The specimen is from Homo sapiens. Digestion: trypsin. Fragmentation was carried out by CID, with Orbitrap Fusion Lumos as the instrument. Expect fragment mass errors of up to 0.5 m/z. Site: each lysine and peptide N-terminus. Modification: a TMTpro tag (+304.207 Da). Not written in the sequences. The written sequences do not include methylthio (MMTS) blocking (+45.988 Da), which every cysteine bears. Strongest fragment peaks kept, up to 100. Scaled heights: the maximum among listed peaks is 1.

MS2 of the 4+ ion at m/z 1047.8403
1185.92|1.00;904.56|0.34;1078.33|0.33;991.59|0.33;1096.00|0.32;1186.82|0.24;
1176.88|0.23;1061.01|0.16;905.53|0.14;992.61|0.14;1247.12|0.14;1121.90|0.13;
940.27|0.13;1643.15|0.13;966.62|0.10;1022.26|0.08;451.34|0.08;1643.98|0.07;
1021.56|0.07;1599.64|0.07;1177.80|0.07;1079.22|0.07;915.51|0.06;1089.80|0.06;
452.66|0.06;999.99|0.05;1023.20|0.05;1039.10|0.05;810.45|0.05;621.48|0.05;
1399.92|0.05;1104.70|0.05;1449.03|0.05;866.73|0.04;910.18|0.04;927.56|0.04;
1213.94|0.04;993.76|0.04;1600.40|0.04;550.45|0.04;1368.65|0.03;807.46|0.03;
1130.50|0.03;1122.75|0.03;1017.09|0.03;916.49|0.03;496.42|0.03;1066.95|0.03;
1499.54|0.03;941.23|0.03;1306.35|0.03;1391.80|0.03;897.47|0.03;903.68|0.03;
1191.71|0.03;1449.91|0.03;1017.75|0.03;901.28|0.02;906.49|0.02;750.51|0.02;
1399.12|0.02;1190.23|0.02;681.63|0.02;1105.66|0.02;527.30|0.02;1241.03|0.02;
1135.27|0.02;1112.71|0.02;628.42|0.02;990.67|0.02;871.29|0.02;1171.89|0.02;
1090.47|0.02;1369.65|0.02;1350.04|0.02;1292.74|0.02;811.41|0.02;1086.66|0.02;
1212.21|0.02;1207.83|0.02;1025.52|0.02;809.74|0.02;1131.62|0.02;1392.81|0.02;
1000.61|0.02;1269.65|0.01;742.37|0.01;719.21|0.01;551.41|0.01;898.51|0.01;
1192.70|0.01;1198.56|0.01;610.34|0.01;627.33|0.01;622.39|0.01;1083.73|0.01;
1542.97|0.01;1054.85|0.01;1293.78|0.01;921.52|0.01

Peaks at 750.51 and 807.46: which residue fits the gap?
Difference 56.95, in line with glycine (G) (residue mass 57.02).

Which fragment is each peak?
451.34 (y1), 550.45 (y2), 621.48 (y3), 750.51 (y4), 807.46 (y5), 904.56 (y6), 991.59 (y7), 1104.70 (y8), 1191.71 (y9), 1391.80 (y11), 910.18 (y16(2+)), 1017.75 (y18(2+)), 940.27 (b11(2+)), 1078.33 (b13(2+)), 1121.90 (b14(2+)), 1185.92 (b15(2+)), 1306.35 (b18(2+)), 1449.03 (b21(2+)), 1499.54 (b22(2+)), 1599.64 (b24(2+)), 1643.15 (b25(2+)), 1176.88 (b15-H2O(2+)), 551.41 (y2 13C), 622.39 (y3 13C), 905.53 (y6 13C), 992.61 (y7 13C), 1105.66 (y8 13C), 1192.70 (y9 13C), 1392.81 (y11 13C)

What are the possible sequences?
IAPTKNEQQLFYISQPGSSVVTSLSPGEAVK (99%)

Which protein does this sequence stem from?
Double-strand break repair protein MRE11 (MRE11, P49959), residues 251 to 281.

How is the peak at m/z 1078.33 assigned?
The signal at m/z 1078.33 is annotated b13(2+): the first 13 residues (IAPTKNEQQLFYI), charge 2+.